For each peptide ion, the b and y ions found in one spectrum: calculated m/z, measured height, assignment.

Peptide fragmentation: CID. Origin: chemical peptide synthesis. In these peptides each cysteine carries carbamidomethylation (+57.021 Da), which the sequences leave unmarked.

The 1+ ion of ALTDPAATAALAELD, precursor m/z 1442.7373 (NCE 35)
569.293 | 2% b6
640.330 | 3% b7
702.367 | 2% y7
741.378 | 9% b8
803.415 | 5% y8
812.415 | 18% b9
874.452 | 2% y9
883.452 | 25% b10
996.536 | 43% b11
1042.542 | 16% y11
1067.573 | 49% b12
1157.568 | 1% y12
1196.616 | 99% b13
1258.616 | 2% y13
1309.700 | 100% b14

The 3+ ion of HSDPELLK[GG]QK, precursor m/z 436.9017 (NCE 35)
147.113 | 2% y1
225.098 | 1% b2
259.158 | 3% y3²⁺
275.171 | 11% y2
283.614 | 4% b5²⁺
315.700 | 14% y4²⁺
340.125 | 47% b3
372.242 | 21% y5²⁺
396.698 | 7% b7²⁺
485.290 | 100% y7²⁺
517.309 | 45% y3
542.803 | 1% y8²⁺
566.221 | 36% b5
581.796 | 2% b9²⁺
586.320 | 1% y9²⁺
630.393 | 24% y4
679.305 | 33% b6
743.477 | 6% y5
792.389 | 12% b7

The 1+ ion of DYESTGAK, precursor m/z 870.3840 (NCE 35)
275.171 | 9% y3
279.098 | 3% b2
376.219 | 20% y4
408.140 | 6% b3
463.251 | 49% y5
495.172 | 2% b4
592.294 | 17% y6
653.241 | 9% b6
724.278 | 17% b7
755.357 | 100% y7

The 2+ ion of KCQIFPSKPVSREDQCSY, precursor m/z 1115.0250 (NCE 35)
417.191 | 2% b3
530.276 | 3% b4
557.202 | 4% y4
677.344 | 18% b5
774.397 | 2% b6
776.857 | 4% y13²⁺
779.414 | 3% b13²⁺
836.927 | 17% b14²⁺
850.391 | 3% y14²⁺
861.429 | 3% b7
900.957 | 9% b15²⁺
906.933 | 2% y15²⁺
957.373 | 5% y7
970.962 | 5% y16²⁺
980.972 | 5% b16²⁺
989.524 | 17% b8
1024.488 | 16% b17²⁺
1044.405 | 10% y8
1050.978 | 31% y17²⁺
1086.576 | 2% b9
1143.474 | 3% y9
1185.645 | 4% b10
1240.526 | 58% y10
1368.621 | 8% y11
1428.778 | 2% b12
1455.653 | 7% y12
1552.706 | 100% y13
1557.821 | 3% b13
1672.848 | 27% b14
1699.774 | 28% y14
1812.859 | 4% y15
1940.917 | 2% y16

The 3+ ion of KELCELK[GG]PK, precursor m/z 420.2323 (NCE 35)
147.113 | 3% y1
243.655 | 13% y3²⁺
244.166 | 79% y2
258.145 | 2% b2
266.133 | 2% b4²⁺
300.197 | 7% y4²⁺
330.655 | 7% b5²⁺
364.719 | 4% y5²⁺
371.229 | 11% b3
387.197 | 9% b6²⁺
444.734 | 2% y6²⁺
486.303 | 60% y3
501.276 | 3% y7²⁺
508.266 | 100% b7²⁺
531.260 | 12% b4
556.792 | 5% b8²⁺
565.797 | 4% y8²⁺
599.388 | 17% y4
660.302 | 32% b5
728.430 | 3% y5
773.386 | 17% b6

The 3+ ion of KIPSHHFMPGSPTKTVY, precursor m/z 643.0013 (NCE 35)
242.186 | 3% b2
354.700 | 2% y6²⁺
424.232 | 4% b7²⁺
475.253 | 13% y9²⁺
489.753 | 27% b8²⁺
510.292 | 1% y4
538.279 | 4% b9²⁺
540.773 | 3% y10²⁺
563.330 | 3% b5
566.790 | 3% b10²⁺
610.306 | 10% b11²⁺
611.340 | 3% y5
614.308 | 3% y11²⁺
682.837 | 2% y12²⁺
700.389 | 3% b6
708.393 | 5% y6
709.356 | 4% b13²⁺
751.366 | 2% y13²⁺
773.403 | 7% b14²⁺
795.425 | 2% y7
823.927 | 4% b15²⁺
843.409 | 100% y15²⁺
847.457 | 2% b7
852.446 | 2% y8
873.461 | 15% b16²⁺
899.951 | 19% y16²⁺
949.499 | 20% y9
978.498 | 12% b8
1080.539 | 3% y10

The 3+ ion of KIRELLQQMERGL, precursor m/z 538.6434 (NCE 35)
189.123 | 2% y2
199.647 | 2% b3²⁺
242.186 | 5% b2
303.157 | 6% y5²⁺
320.711 | 6% b5²⁺
345.224 | 10% y3
367.187 | 7% y6²⁺
377.253 | 29% b6²⁺
398.287 | 4% b3
431.216 | 7% y7²⁺
441.282 | 35% b7²⁺
474.267 | 55% y4
487.758 | 4% y8²⁺
505.311 | 34% b8²⁺
527.330 | 100% b4
544.300 | 2% y9²⁺
570.832 | 10% b9²⁺
605.308 | 69% y5
608.821 | 2% y10²⁺
635.353 | 14% b10²⁺
640.414 | 13% b5
686.872 | 21% y11²⁺
713.403 | 10% b11²⁺
733.366 | 88% y6
741.914 | 78% b12²⁺
743.414 | 72% y12²⁺
753.498 | 24% b6
861.425 | 17% y7
881.557 | 10% b7
974.509 | 3% y8
1009.615 | 1% b8

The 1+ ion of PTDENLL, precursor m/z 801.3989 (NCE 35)
245.186 | 1% y2
314.135 | 11% b3
359.229 | 7% y3
443.177 | 22% b4
488.271 | 4% y4
557.220 | 21% b5
603.298 | 3% y5
670.304 | 100% b6
704.346 | 1% y6

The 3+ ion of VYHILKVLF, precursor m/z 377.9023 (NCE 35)
166.086 | 11% y1
279.170 | 1% y2
313.687 | 1% b5²⁺
366.755 | 3% y6²⁺
400.198 | 5% b3
427.268 | 2% b7²⁺
435.284 | 6% y7²⁺
483.810 | 9% b8²⁺
506.334 | 4% y4
516.816 | 100% y8²⁺
619.418 | 3% y5
626.366 | 2% b5
732.502 | 3% y6

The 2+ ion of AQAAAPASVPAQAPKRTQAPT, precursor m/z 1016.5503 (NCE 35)
342.177 | 2% b4
413.214 | 6% b5
510.267 | 5% b6
581.304 | 8% b7
633.352 | 7% y12²⁺
668.336 | 3% b8
673.363 | 5% y6
680.373 | 2% b15²⁺
682.886 | 3% y13²⁺
726.402 | 3% y14²⁺
767.405 | 11% b9
801.458 | 5% y7
808.947 | 3% b17²⁺
810.447 | 49% y16²⁺
845.965 | 17% y17²⁺
864.457 | 1% b10
872.976 | 9% b18²⁺
881.484 | 9% y18²⁺
898.510 | 25% y8
908.495 | 23% b19²⁺
917.003 | 15% y19²⁺
957.021 | 2% b20²⁺
969.548 | 14% y9
981.032 | 3% y20²⁺
1063.553 | 2% b12
1097.606 | 3% y10
1134.590 | 5% b13
1168.643 | 2% y11
1265.696 | 100% y12
1364.765 | 7% y13
1451.797 | 9% y14
1515.839 | 2% b16
1522.834 | 3% y15
1619.886 | 36% y16
1690.923 | 4% y17